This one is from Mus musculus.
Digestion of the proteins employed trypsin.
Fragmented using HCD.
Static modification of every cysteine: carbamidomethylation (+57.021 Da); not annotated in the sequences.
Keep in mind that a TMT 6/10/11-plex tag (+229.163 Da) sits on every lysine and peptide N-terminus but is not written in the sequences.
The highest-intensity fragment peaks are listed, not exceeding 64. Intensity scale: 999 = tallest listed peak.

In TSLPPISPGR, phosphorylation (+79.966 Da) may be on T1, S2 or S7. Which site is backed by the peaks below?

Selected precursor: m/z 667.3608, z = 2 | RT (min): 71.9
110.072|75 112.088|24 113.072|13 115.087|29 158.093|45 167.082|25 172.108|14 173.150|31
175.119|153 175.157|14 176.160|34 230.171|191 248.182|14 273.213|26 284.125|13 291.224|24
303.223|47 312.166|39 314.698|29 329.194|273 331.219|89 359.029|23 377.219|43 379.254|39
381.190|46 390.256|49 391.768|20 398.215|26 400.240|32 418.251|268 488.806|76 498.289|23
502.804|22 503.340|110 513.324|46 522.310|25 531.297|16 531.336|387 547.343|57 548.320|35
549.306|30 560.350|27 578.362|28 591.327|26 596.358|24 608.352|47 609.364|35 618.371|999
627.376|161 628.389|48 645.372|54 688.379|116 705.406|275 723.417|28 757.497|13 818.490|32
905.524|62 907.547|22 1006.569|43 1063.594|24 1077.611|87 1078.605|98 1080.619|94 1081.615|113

S7, not S2, is consistent with b2 at 418.251, b3 at 531.336 and b4 at 628.389. S7 accounts for b1 at 331.219, b2 at 418.251 and b3 at 531.336, which T1 cannot do. The modification sits at S7, so the peptide is TSLPPIS(ph)PGR.

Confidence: 99%
Fragment ions: 112.088 -> Imm-R-NH3, 158.093 -> y1-NH3, 175.119 -> y1, 230.171 -> intact tag, 303.223 -> a1, 312.166 -> y3-NH3, 329.194 -> y3, 331.219 -> b1, 390.256 -> a2, 398.215 -> y4-H3PO4, 400.240 -> b2-H2O, 418.251 -> b2, 503.340 -> a3, 513.324 -> b3-H2O, 531.336 -> b3, 608.352 -> y6-H3PO4, 618.371 -> precursor-H3PO4++, 628.389 -> b4, 705.406 -> y7-H3PO4, 818.490 -> y8-H3PO4, 905.524 -> y9-H3PO4, 907.547 -> b7-H3PO4